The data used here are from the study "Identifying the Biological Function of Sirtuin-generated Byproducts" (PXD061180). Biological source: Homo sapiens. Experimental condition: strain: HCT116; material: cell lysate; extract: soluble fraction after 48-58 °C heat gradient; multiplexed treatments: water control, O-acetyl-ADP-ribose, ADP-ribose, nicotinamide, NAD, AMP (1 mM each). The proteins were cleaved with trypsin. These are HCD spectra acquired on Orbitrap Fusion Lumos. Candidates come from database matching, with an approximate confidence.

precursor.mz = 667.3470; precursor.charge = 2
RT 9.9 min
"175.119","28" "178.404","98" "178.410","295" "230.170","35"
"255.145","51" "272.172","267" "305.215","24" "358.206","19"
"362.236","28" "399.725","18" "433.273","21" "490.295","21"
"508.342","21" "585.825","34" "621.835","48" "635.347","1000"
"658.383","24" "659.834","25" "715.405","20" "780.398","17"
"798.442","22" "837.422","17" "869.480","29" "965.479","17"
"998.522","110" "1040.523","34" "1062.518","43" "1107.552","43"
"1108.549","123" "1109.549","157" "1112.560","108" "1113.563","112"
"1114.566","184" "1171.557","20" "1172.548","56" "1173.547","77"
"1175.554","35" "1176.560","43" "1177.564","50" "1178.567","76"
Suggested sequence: (tmtpro)-GAGPAGM(ox)AEPR 0.90
Modified residues: a TMTpro tag on the N-terminus and oxidation on M7
Calculated mass: 1332.6781 Da
Matched intensity: 50%
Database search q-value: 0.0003
Protein match: Serine/threonine-protein kinase WNK2 (WNK2, Q9Y3S1)
Protein positions: 20-30
Order not shown by the fragments: P4-A5, M7-E9
Peak labels:
"175.119","28"[y1] "178.404","98"[?] "178.410","295"[?] "230.170","35"[?]
"255.145","51"[y2-NH3] "272.172","267"[y2] "305.215","24"[whole tag] "358.206","19"[?]
"362.236","28"[b1] "399.725","18"[?] "433.273","21"[b2] "490.295","21"[b3]
"508.342","21"[?] "585.825","34"[?] "621.835","48"[?] "635.347","1000"[prec-CH4SO^2+]
"658.383","24"[b5] "659.834","25"[?] "715.405","20"[b6] "780.398","17"[y8-CH4SO]
"798.442","22"[b7-CH4SO] "837.422","17"[y9-CH4SO] "869.480","29"[b8-CH4SO] "965.479","17"[?]
"998.522","110"[b9-CH4SO] "1040.523","34"[?] "1062.518","43"[b9] "1107.552","43"[?]
"1108.549","123"[?] "1109.549","157"[?] "1112.560","108"[?] "1113.563","112"[?]
"1114.566","184"[?] "1171.557","20"[?] "1172.548","56"[?] "1173.547","77"[?]
"1175.554","35"[?] "1176.560","43"[?] "1177.564","50"[?] "1178.567","76"[?]